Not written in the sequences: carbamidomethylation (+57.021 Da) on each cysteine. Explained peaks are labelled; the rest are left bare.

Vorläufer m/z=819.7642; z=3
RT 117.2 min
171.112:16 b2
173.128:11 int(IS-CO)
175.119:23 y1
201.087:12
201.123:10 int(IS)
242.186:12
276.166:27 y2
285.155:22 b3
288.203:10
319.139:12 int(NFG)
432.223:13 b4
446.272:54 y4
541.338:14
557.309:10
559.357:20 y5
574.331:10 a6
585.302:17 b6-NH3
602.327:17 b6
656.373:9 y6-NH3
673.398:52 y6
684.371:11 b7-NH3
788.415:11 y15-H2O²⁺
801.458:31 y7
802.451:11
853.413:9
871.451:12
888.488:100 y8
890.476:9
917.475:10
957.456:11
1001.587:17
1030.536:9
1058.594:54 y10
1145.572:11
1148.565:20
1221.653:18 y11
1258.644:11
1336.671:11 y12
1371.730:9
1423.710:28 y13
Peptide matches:
1. AVNFGIVYGISDYGLSQNLGITR (confident, 99%)
Modifications: none
Monoisotopic mass: 2456.2700 Da
Mass error: +0.3 ppm
Explained intensity: 75%
Bonds covered: 15 of 22
From protein: DNA polymerase I (polA, A0ABN3ZCW4)
Residues: 711-733
Protein's organism: Bacillus atrophaeus
Order not shown by the fragments: A1-V2, G5-I6, V7-I10, G14-L15, G20-I21

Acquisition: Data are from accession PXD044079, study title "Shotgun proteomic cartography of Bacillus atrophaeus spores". Sampled organism(s): Bacillus atrophaeus ATCC 9372. Sample conditions: strain: ATCC 9372; material: spores; extract: SDS-PAGE single band, trypsin digest. Digestion of the proteins employed trypsin. Which instrument? Q Exactive HF.